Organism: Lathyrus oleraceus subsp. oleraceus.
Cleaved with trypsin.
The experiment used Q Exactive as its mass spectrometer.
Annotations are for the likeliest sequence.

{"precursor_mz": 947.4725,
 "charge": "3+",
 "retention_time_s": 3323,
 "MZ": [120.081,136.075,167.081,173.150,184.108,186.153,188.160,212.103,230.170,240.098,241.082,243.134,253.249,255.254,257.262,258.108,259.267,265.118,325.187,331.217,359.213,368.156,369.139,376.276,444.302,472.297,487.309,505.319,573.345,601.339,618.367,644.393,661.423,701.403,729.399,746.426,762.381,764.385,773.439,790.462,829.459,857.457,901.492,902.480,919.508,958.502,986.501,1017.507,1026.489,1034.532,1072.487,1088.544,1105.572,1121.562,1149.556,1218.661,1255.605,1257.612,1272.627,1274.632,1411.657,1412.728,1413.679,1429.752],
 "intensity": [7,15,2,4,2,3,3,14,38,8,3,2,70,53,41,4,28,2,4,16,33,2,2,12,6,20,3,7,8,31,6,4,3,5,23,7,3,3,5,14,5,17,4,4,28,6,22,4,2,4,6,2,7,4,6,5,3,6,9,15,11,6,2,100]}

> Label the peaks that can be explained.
{"y1": 376.276, "y2": 505.319, "y3": 661.423, "y3 2+": 331.217, "y4": 790.462, "y5": 919.508, "y6": 1034.532, "y7": 1105.572, "y8": 1218.661, "y10": 1429.752, "b1": 359.213, "b2": 472.297, "b3": 601.339, "b4": 729.399, "b5": 857.457, "b6": 986.501, "b7": 1149.556, "b9": 1411.657, "y2-H2O": 487.309, "y3-NH3": 644.393, "y4-NH3": 773.439, "y5-H2O": 901.492, "y5-NH3": 902.480, "y6-NH3": 1017.507, "y7-NH3": 1088.544, "y10-NH3": 1412.728, "y11-NH3 2+": 764.385, "a2": 444.302, "a3": 573.345, "a4": 701.403, "a5": 829.459, "a6": 958.502, "a7": 1121.562, "internal PN-CO": 184.108, "internal PN": 212.103, "internal EQ-H2O": 240.098, "internal LE": 243.134, "internal EQ": 258.108, "internal PNL": 325.187, "immonium F": 120.081, "immonium Y": 136.075, "cleaved tag": 230.170}

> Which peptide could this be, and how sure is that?
(+229.16)-ELEQQEYFDPNLADEEREK(+229.16) (confidence 99%)

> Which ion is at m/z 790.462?
The signal at m/z 790.462 corresponds to y4, namely the last 4 residues (EREK), charge 1+.

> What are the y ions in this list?
y1, y2, y3, y4, y5, y6, y7, y8 and y10.

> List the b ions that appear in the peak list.
b1, b2, b3, b4, b5, b6, b7 and b9.

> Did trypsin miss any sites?
The enzyme failed to cut after R17, giving a count of 1.